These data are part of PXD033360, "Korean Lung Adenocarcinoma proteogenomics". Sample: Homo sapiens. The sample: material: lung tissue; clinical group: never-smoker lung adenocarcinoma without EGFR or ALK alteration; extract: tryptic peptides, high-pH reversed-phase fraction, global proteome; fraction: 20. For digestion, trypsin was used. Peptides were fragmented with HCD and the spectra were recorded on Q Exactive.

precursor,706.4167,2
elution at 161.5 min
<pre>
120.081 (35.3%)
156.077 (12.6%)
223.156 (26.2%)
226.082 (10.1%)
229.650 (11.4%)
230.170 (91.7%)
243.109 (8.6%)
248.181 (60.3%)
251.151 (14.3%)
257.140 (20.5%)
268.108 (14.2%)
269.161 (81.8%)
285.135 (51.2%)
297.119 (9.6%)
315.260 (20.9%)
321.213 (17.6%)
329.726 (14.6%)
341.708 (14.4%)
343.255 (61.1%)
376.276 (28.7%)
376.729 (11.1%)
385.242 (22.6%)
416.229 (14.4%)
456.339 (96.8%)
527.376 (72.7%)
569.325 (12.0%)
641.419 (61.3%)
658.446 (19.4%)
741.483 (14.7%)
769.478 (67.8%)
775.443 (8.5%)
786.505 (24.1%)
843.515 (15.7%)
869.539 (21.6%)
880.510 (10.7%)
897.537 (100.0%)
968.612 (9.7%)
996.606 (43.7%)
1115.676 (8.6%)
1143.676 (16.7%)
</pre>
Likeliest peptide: [+229.1629]-LLANQQVFHI - 0.99
Mods: a TMT 6/10/11-plex tag on the N-terminus
Mass error: +0.2 ppm
Matched intensity: 74%
Bond coverage: 8 of 9
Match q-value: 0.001
From protein: LIM domain and actin-binding protein 1 (LIMA1, Q9UHB6)
Protein positions: 403-412
Neutral mass: 1410.819 Da
Cleavage: one end was not made by the enzyme
Residues whose order the peaks leave open: H9-I10
Fragment matches:
m/z 269.161: y2
m/z 416.229: y3
m/z 343.255: b1
m/z 456.339: b2
m/z 527.376: b3
m/z 641.419: b4
m/z 769.478: b5
m/z 897.537: b6
m/z 996.606: b7
m/z 1143.676: b8
m/z 251.151: y2-H2O
m/z 880.510: b6-NH3
m/z 315.260: a1
m/z 741.483: a5
m/z 869.539: a6
m/z 968.612: a7
m/z 1115.676: a8
m/z 243.109: int NQ
m/z 257.140: int FH-CO
m/z 285.135: int FH
m/z 120.081: imm(F)
m/z 230.170: tag ion